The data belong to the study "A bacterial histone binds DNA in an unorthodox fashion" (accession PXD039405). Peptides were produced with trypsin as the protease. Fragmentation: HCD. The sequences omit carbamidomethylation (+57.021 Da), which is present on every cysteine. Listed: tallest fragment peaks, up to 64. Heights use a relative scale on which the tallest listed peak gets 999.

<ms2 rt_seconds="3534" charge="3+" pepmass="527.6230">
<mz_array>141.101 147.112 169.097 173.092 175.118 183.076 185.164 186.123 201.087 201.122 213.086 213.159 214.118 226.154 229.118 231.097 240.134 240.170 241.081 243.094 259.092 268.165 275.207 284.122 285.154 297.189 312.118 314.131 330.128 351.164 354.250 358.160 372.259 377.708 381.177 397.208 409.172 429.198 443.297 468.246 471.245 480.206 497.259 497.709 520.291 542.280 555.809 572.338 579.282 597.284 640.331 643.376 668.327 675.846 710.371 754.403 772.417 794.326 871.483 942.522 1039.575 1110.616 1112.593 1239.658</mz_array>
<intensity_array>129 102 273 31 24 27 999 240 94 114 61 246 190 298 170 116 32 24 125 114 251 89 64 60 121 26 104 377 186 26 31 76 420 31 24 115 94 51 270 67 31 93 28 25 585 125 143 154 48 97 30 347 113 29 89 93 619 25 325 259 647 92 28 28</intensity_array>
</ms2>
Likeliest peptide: LVEEAPAVEAEAPKK - 0.99
Modified residues: none
Molecular formula: C70H117N17O24
Backbone bonds with an ion: 13 of 14
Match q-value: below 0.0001
Source protein: Uncharacterized protein (Bd0952, Q6MPA7)
Residues: 110-124
Taxon: Bdellovibrio bacteriovorus
Ion assignments: [(141.10, "internal AP-28"), (147.11, "y1"), (169.10, "internal AP"), (173.09, "internal EA-28"), (183.08, "internal EA-18"), (185.16, "a2"), (201.09, "internal EA"), (201.12, "internal VE-28"), (213.16, "b2"), (226.15, "internal PK"), (229.12, "internal VE"), (231.10, "internal EE-28"), (240.13, "internal APA"), (241.08, "internal EE-18"), (259.09, "internal EE"), (268.17, "internal PAV"), (275.21, "y2"), (297.19, "internal APK"), (312.12, "internal EEA-18"), (330.13, "internal EEA"), (354.25, "y3-18"), (358.16, "internal VEE"), (372.26, "y3"), (377.71, "y7-18(2+)"), (397.21, "internal PAVE"), (429.20, "internal VEEA"), (443.30, "y4"), (468.25, "internal PAVEA"), (471.25, "b4"), (520.29, "y10(2+)"), (542.28, "b5"), (555.81, "y11(2+)"), (572.34, "y5"), (597.28, "internal PAVEAE"), (643.38, "y6"), (675.85, "y13-18(2+)"), (710.37, "b7"), (754.40, "y7-18"), (772.42, "y7"), (871.48, "y8"), (942.52, "y9"), (1039.58, "y10"), (1110.62, "y11"), (1239.66, "y12")]